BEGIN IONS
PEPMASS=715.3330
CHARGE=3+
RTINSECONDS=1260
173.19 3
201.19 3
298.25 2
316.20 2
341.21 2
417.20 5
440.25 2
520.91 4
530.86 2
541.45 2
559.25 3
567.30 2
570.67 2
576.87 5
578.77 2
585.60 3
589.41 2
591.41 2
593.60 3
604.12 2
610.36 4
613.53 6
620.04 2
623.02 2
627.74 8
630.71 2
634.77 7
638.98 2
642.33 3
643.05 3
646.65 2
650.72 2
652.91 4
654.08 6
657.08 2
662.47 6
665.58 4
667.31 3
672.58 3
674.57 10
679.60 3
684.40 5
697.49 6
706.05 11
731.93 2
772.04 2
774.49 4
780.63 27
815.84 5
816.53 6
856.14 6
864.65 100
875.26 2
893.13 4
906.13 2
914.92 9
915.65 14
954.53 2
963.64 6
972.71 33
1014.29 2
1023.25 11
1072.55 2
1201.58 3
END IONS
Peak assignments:
y5+: 559.25
y7+: 774.49
y12++: 674.57
y14++: 780.63
y15++: 815.84
y16++: 864.65
y17++: 914.92
y18++: 972.71
y19++: 1023.25
b2+: 201.19
b3+: 316.20
b4+: 417.20
a2+: 173.19
Proposed sequence: VTDTPAPDSQRSDSQPSEAR [confident]
PTMs: none | Chemical formula: C85H138N28O37 | Mass error: -0.3 ppm | Precursor neutral mass: 2142.977 Da

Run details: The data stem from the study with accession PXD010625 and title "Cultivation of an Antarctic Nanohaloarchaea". Cell pellet bead-beaten in RIPA buffer; proteins separated on 3-8% Tris-acetate gel, silver-stained, sliced by size range, reduced, alkylated, trypsin-digested in gel; nanoLC-MS/MS on Orbitrap Fusion Lumos. Peptides were produced with trypsin as the protease. The instrument was Orbitrap Fusion Lumos. Fragments were measured at unit resolution, so match them within 0.5 m/z.